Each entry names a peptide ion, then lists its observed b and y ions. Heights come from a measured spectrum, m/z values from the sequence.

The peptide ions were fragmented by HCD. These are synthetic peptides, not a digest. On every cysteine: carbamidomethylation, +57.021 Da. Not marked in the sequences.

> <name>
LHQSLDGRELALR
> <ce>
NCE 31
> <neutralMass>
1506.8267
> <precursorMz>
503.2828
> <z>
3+
| m/z | intensidade | atribuição |
| ----- | ----- | ----- |
| 175.119 | 7 | y1 |
| 251.150 | 39 | b2 |
| 359.240 | 2 | y3 |
| 379.209 | 6 | b3 |
| 407.748 | 74 | y7 2+ |
| 454.241 | 6 | b8 2+ |
| 465.262 | 3 | y8 2+ |
| 472.324 | 3 | y4 |
| 521.804 | 3 | y9 2+ |
| 565.320 | 36 | y10 2+ |
| 601.367 | 3 | y5 |
| 610.823 | 1 | b11 2+ |
| 629.349 | 100 | y11 2+ |
| 694.352 | 4 | b6 |

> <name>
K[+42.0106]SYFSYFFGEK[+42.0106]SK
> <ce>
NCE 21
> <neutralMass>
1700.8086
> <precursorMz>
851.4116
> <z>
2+
| m/z | intensidade | atribuição |
| ----- | ----- | ----- |
| 147.113 | 7 | y1 |
| 234.145 | 20 | y2 |
| 258.145 | 50 | b2 |
| 404.250 | 19 | y3 |
| 421.208 | 59 | b3 |
| 533.293 | 8 | y4 |
| 568.277 | 38 | b4 |
| 590.314 | 52 | y5 |
| 655.309 | 13 | b5 |
| 722.843 | 13 | y11 2+ |
| 737.383 | 51 | y6 |
| 818.372 | 15 | b6 |
| 884.451 | 70 | y7 |
| 965.440 | 11 | b7 |
| 1047.515 | 52 | y8 |
| 1112.509 | 11 | b8 |
| 1134.547 | 100 | y9 |
| 1169.530 | 2 | b9 |
| 1281.615 | 66 | y10 |
| 1298.573 | 8 | b10 |
| 1444.678 | 59 | y11 |
| 1468.678 | 7 | b11 |
| 1531.710 | 16 | y12 |
| 1555.710 | 3 | b12 |

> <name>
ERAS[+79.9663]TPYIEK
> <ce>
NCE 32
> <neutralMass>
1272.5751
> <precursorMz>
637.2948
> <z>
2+
| m/z | intensidade | atribuição |
| ----- | ----- | ----- |
| 147.113 | 100 | y1 |
| 276.155 | 99 | y2 |
| 286.151 | 12 | b2 |
| 389.239 | 36 | y3 |
| 572.774 | 16 | y9 2+ |
| 625.234 | 16 | b5 |
| 649.356 | 32 | y5 |
| 750.403 | 16 | y6 |
| 885.350 | 78 | b7 |
| 998.434 | 30 | b8 |
| 1127.477 | 25 | b9 |

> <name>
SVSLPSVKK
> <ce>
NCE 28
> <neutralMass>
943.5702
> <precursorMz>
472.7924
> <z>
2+
| m/z | intensidade | atribuição |
| ----- | ----- | ----- |
| 147.113 | 6 | y1 |
| 187.108 | 30 | b2 |
| 274.140 | 13 | b3 |
| 275.208 | 5 | y2 |
| 279.684 | 3 | y5 2+ |
| 374.276 | 2 | y3 |
| 379.742 | 6 | y7 2+ |
| 387.224 | 1 | b4 |
| 429.276 | 2 | y8 2+ |
| 461.308 | 2 | y4 |
| 484.277 | 2 | b5 |
| 558.361 | 53 | y5 |
| 671.445 | 9 | y6 |
| 758.477 | 100 | y7 |

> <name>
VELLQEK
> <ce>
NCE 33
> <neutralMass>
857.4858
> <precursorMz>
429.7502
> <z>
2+
| m/z | intensidade | atribuição |
| ----- | ----- | ----- |
| 147.113 | 46 | y1 |
| 229.118 | 72 | b2 |
| 259.153 | 2 | y4 2+ |
| 276.155 | 33 | y2 |
| 342.202 | 9 | b3 |
| 404.214 | 38 | y3 |
| 517.298 | 54 | y4 |
| 630.382 | 100 | y5 |
| 759.425 | 57 | y6 |

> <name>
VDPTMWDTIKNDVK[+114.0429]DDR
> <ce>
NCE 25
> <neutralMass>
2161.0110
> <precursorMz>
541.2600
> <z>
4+
| m/z | intensidade | atribuição |
| ----- | ----- | ----- |
| 175.119 | 3 | y1 |
| 215.103 | 22 | b2 |
| 290.146 | 5 | y2 |
| 431.207 | 2 | y6 2+ |
| 439.897 | 4 | y10 3+ |
| 488.228 | 15 | y7 2+ |
| 540.266 | 2 | y12 3+ |
| 552.276 | 11 | y8 2+ |
| 583.946 | 1 | y13 3+ |
| 608.818 | 5 | y9 2+ |
| 617.628 | 3 | y14 3+ |
| 649.979 | 100 | y15 3+ |
| 651.313 | 7 | b11 2+ |
| 659.341 | 9 | y10 2+ |
| 688.321 | 12 | y16 3+ |
| 716.855 | 11 | y11 2+ |
| 746.379 | 3 | y5 |
| 809.895 | 14 | y12 2+ |
| 861.406 | 2 | y6 |
| 875.415 | 11 | y13 2+ |
| 925.939 | 5 | y14 2+ |

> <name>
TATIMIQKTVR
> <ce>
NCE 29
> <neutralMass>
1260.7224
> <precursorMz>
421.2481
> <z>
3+
| m/z | intensidade | atribuição |
| ----- | ----- | ----- |
| 173.092 | 57 | b2 |
| 175.119 | 55 | y1 |
| 274.187 | 9 | y2 |
| 372.740 | 13 | y6 2+ |
| 375.235 | 33 | y3 |
| 387.224 | 32 | b4 |
| 438.260 | 77 | y7 2+ |
| 494.802 | 36 | y8 2+ |
| 503.330 | 39 | y4 |
| 518.264 | 30 | b5 |
| 545.326 | 45 | y9 2+ |
| 580.845 | 12 | y10 2+ |
| 631.389 | 85 | y5 |
| 744.473 | 94 | y6 |
| 875.513 | 100 | y7 |
| 988.597 | 7 | y8 |